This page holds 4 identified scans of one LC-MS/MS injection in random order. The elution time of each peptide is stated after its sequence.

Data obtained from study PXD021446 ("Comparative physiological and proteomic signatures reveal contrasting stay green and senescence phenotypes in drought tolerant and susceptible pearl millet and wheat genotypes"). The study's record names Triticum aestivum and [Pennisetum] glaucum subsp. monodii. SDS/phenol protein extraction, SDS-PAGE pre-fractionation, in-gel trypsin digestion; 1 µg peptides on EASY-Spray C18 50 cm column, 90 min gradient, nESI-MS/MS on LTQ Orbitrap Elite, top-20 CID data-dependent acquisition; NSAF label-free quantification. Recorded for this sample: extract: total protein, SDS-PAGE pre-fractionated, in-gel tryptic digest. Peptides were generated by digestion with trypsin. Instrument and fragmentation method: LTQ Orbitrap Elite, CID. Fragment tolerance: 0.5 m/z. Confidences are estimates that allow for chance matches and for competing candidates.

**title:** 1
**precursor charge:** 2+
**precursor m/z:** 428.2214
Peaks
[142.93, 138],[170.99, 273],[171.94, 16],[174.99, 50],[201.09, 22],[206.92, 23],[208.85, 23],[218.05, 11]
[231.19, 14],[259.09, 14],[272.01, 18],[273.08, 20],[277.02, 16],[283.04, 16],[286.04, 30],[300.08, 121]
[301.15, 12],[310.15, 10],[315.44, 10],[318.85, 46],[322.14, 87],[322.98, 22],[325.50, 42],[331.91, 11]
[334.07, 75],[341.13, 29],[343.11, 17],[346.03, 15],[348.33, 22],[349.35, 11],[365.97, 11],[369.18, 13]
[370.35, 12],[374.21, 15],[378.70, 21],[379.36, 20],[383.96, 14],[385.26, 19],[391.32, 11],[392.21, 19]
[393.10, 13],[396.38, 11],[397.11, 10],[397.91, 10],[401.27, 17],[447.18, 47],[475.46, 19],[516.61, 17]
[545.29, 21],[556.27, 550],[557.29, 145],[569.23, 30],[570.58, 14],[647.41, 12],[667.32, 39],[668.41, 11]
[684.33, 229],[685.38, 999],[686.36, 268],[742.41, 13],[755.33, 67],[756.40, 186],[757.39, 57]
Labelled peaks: 142.93 a2 | 170.99 b2 | 174.99 y1 | 300.08 b3 | 322.14 y2 | 378.70 y6^2 | 447.18 b4 | 556.27 y4 | 557.29 y4 13C | 667.32 y5-H2O | 668.41 y5-H2O 13C | 685.38 y5 | 686.36 y5 13C | 756.40 y6 | 757.39 y6 13C
Peptide candidates: {"VAEFSFR": "confident, 99%"}
Elution time: 68.7 minutes

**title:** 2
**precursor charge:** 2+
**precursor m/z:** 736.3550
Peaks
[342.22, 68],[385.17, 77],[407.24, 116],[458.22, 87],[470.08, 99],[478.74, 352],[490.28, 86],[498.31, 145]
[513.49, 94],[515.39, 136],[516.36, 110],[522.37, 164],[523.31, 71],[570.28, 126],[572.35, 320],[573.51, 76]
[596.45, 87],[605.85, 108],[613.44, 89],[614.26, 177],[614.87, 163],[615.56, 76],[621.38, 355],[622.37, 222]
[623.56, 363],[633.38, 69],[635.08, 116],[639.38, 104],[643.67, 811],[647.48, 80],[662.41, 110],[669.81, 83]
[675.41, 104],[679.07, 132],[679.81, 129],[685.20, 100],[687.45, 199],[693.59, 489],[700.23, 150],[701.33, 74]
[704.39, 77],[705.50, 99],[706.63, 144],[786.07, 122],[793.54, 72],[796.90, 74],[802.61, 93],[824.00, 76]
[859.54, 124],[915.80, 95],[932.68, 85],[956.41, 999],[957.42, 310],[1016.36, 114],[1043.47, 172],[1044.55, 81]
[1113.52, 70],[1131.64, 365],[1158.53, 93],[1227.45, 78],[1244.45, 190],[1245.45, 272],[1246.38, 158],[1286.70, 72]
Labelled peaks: 458.22 y4 | 478.74 y10^2 | 498.31 b5-H2O or y5-NH3 | 515.39 y5 | 522.37 y11^2 | 572.35 y6 | 573.51 y6 13C | 613.44 b6 | 623.56 y13^2 | 679.81 y14^2 | 687.45 y7 | 859.54 y9 | 956.41 y10 | 1043.47 y11 | 1044.55 y11 13C | 1158.53 y12 | 1227.45 y13-H2O | 1245.45 y13 | 1246.38 y13 13C
Peptide candidates: {"LLSDSPGDDGGPSVR": "confident, 99%"}
Elution time: 63.3 minutes

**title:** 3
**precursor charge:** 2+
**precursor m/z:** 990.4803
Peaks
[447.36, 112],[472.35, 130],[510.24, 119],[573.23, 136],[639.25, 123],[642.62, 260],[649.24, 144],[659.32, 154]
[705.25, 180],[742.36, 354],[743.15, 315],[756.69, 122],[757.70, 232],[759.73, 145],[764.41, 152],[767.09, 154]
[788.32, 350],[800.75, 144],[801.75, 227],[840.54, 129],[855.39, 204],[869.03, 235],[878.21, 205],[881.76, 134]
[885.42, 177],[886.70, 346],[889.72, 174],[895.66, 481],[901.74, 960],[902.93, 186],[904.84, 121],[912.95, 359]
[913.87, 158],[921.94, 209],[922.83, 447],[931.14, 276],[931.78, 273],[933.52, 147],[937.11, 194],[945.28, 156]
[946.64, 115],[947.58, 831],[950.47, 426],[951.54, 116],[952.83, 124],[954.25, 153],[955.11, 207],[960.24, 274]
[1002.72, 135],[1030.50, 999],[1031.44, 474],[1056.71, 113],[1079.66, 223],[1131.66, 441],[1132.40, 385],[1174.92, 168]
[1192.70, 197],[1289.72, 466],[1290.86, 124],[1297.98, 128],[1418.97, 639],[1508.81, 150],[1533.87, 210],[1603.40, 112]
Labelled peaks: 447.36 y4 | 472.35 b4 | 573.23 b5 | 788.32 b7 | 895.66 b16^2 | 901.74 b8 | 902.93 b8 13C | 931.14 b17^2 | 933.52 y9-NH3 | 950.47 y9 | 951.54 y9 13C | 1030.50 b9 | 1031.44 b9 13C | 1079.66 y10 | 1131.66 b10 | 1192.70 y11 | 1289.72 b12 | 1290.86 b12 13C | 1418.97 b13 | 1508.81 y14 | 1533.87 b14
Peptide candidates: {"RTTLTSQIETGTEDQQAT": "confident, 99%"}
Elution time: 63.4 minutes

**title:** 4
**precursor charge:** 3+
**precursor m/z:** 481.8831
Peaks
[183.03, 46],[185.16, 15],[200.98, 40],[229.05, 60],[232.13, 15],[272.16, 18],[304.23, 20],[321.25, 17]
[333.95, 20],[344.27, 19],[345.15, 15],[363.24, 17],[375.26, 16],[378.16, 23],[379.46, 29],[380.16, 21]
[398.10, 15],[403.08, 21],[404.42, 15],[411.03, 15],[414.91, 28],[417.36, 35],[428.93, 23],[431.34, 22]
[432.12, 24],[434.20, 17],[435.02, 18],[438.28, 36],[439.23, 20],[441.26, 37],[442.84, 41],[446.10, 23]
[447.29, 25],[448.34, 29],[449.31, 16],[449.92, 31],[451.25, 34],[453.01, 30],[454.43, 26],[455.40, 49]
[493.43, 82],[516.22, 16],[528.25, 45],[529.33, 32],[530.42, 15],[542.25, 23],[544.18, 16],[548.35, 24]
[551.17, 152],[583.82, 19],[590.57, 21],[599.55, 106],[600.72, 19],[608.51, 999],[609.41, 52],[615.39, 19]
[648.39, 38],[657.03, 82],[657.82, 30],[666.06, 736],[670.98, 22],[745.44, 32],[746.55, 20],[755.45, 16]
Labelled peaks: 229.05 b2 | 304.23 y2 | 378.16 y6^2 | 441.26 y3 | 442.84 y7^2 | 493.43 y8^2 or b9-H2O^2 | 528.25 y4 | 551.17 y9^2 | 599.55 y10-H2O^2 | 608.51 y10^2 | 657.03 y11-H2O^2 | 666.06 y11^2
Peptide candidates: {"LDDDTENLSHER": "confident, 99%"}
Elution time: 52.1 minutes